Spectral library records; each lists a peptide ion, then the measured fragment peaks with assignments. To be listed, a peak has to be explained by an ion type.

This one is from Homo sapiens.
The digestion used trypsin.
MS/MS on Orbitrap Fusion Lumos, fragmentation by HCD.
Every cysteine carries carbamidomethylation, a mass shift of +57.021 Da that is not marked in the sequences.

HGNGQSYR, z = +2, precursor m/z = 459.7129
1) 110.071:999 Imm-H
2) 112.087:144 Imm-R-NH3
3) 158.092:247 y1-NH3
4) 167.092:194 a2
5) 175.118:929 y1
6) 195.087:261 b2
7) 239.093:171 b5-NH3++
8) 610.291:162 y5
9) 724.336:386 y6
10) 781.355:833 y7
Match confidence: 98%